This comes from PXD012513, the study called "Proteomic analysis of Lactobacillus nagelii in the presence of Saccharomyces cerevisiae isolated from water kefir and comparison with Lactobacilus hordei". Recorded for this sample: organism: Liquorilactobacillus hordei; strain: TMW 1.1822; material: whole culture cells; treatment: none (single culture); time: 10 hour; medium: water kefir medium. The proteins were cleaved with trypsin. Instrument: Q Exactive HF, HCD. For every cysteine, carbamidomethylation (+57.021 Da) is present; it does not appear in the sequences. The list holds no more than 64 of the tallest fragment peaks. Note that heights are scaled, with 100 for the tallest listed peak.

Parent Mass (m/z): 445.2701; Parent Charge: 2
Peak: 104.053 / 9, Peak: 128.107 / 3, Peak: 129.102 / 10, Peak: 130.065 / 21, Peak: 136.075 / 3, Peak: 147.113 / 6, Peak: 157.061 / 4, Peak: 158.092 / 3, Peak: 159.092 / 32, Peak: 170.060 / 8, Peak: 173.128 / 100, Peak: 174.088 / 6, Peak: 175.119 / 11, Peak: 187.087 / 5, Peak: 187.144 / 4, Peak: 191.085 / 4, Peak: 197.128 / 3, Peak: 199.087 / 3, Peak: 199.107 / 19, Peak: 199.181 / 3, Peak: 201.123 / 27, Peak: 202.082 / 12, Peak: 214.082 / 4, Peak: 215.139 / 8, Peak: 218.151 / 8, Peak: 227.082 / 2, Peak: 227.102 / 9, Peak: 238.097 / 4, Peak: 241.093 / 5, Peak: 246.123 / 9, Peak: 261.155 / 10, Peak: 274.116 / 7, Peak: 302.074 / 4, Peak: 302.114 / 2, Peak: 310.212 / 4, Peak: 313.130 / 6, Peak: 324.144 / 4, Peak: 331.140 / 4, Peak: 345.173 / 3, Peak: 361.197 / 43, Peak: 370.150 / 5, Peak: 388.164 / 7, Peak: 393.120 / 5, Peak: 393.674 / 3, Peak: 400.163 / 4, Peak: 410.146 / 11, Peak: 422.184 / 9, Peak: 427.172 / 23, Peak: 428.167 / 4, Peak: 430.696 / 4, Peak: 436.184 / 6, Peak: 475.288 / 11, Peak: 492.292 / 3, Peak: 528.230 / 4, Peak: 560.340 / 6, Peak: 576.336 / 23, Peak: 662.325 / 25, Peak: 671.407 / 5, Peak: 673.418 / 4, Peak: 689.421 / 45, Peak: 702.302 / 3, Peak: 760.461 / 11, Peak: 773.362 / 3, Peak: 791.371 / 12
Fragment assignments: 129.10 = y1-18, 147.11 = y1, 173.13 = a2, 201.12 = b2, 261.16 = y2, 345.17 = y3-17, 475.29 = y4, 576.34 = y5, 671.41 = y6-18, 689.42 = y6
Ranking:
* SILTLTNK 99%
Mods: none
Precursor error: -2.7 ppm
Share of listed intensity explained: 36%
Source protein: ABC-2 type transporter transmembrane domain-containing protein (BSQ49_10225, A0A3Q8CML1)
Protein positions: 582-589
Order taken from the database: S1-I2, L5-T6